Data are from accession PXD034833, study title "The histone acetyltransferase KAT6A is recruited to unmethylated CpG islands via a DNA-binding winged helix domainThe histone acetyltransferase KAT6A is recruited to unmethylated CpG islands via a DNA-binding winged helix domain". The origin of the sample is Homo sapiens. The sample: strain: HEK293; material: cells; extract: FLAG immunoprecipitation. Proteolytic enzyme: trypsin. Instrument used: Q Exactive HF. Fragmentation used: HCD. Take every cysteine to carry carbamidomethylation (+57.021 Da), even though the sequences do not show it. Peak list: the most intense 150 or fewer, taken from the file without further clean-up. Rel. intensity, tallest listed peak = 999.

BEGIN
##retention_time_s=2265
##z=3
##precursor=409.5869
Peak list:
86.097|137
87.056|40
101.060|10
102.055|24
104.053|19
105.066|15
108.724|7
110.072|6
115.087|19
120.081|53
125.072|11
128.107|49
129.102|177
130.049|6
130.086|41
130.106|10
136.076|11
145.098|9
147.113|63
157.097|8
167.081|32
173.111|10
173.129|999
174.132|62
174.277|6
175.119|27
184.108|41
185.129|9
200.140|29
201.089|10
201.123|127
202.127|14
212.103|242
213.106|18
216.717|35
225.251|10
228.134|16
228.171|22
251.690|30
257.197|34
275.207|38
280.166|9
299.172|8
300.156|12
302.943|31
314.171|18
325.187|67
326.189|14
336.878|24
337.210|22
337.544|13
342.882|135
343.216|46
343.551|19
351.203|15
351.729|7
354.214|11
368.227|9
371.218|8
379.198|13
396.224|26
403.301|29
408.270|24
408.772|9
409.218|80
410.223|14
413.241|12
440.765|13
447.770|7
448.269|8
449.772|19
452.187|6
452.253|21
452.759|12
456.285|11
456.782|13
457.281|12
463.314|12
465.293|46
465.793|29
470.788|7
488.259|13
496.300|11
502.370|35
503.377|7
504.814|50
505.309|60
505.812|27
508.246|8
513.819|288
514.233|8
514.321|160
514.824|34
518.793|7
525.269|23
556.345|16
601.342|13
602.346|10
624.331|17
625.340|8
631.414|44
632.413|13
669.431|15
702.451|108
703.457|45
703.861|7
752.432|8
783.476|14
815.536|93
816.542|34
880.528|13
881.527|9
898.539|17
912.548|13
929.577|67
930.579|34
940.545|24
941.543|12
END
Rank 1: SIPNLAEVKKK (99%)
Mods: none | Precursor mass error: -0.4 ppm | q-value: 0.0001 | Taxon: Homo sapiens | Measured neutral mass: 1225.739 Da
Assignments: {"86.097": "immonium L/I", "87.056": "immonium N", "102.055": "immonium E", "129.102": "y1-H2O", "130.086": "y1-NH3", "130.106": "y1-H2O+i", "147.113": "y1", "173.129": "a2", "174.132": "a2+i", "184.108": "int(PN-CO)", "185.129": "int(LA)", "200.140": "int(NL-CO)", "201.089": "int(AE)", "201.123": "b2", "202.127": "b2+i", "212.103": "int(PN)", "213.106": "int(PN)+i", "228.134": "int(NL)", "228.171": "int(VK)", "251.690": "y4^2", "257.197": "y2-H2O", "275.207": "y2", "280.166": "b3-H2O", "299.172": "int(NLA)", "300.156": "int(AEV)", "314.171": "int(LAE)", "325.187": "int(IPN)", "326.189": "int(IPN)+i", "342.882": "y9^3", "343.216": "y9^3+i", "343.551": "y9^3+2i", "351.729": "y6^2", "396.224": "int(PNLA)", "403.301": "y3", "413.241": "int(LAEV)", "456.285": "y8-H2O^2", "456.782": "y8-NH3^2", "457.281": "y8-NH3^2+i", "465.293": "y8^2", "465.793": "y8^2+i", "502.370": "y4", "503.377": "y4+i", "504.814": "y9-H2O^2", "505.309": "y9-NH3^2", "505.812": "y9-NH3^2+i", "513.819": "y9^2", "514.321": "y9^2+i", "514.824": "y9^2+2i", "525.269": "int(PNLAE)", "624.331": "int(PNLAEV)", "625.340": "int(PNLAEV)+i", "631.414": "y5", "632.413": "y5+i", "702.451": "y6", "703.457": "y6+i", "815.536": "y7", "816.542": "y7+i", "912.548": "y8-NH3", "929.577": "y8", "930.579": "y8+i"}